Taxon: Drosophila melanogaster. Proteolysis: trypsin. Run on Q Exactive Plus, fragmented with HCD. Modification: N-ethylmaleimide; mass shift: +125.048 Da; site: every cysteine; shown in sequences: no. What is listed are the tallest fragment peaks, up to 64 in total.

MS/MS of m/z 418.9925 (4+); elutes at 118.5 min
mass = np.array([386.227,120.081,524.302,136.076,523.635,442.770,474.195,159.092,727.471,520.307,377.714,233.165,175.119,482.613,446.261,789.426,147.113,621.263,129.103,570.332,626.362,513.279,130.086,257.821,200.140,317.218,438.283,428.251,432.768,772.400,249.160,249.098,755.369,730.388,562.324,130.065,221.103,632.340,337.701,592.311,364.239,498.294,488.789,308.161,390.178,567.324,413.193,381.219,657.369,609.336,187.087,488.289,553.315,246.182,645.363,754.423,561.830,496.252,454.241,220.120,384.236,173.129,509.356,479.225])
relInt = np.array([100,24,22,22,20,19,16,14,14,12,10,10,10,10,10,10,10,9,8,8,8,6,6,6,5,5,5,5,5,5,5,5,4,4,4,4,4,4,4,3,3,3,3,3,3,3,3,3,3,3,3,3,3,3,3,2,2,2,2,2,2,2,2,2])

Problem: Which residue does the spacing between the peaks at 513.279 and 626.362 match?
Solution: Subtraction gives 113.083, which matches the residue mass of leucine or isoleucine (L/I) (113.084).

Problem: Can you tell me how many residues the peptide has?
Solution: Number of residues: 13.

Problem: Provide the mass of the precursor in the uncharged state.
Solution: M = (m/z − 1.00728) × 4 = 1671.941 Da.

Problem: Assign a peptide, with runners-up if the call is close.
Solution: NLRELYLPTRIER, probability 99%

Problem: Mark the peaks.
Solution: 136.08 is Imm-Y, 175.12 is y(1), 200.14 is a(2), 257.82 is y(6)³⁺, 337.70 is y(5)²⁺, 377.71 is y(6)-NH3²⁺, 384.24 is b(3), 386.23 is y(6)²⁺, 442.77 is y(7)²⁺, 482.61 is y(11)³⁺, 496.25 is b(4)-NH3, 513.28 is b(4), 520.31 is y(12)³⁺, 524.30 is y(8)²⁺, 609.34 is b(5)-NH3, 626.36 is b(5), 645.36 is y(10)²⁺, 657.37 is y(5)-NH3, 754.42 is y(6)-NH3, 772.40 is b(6)-NH3, 789.43 is b(6)

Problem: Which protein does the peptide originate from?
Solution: Fatty acid synthase (FASN1, B7Z001), residues 1175 to 1187; number of other genes with the same peptide: 1.

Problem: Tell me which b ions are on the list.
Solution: b3, b4, b5 and b6.

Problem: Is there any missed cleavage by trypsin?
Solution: The peptide has 2, after R3 and R10.

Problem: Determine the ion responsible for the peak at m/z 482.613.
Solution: m/z 482.613 = y(11)³⁺; the last 11 residues (RELYLPTRIER), charge 3+.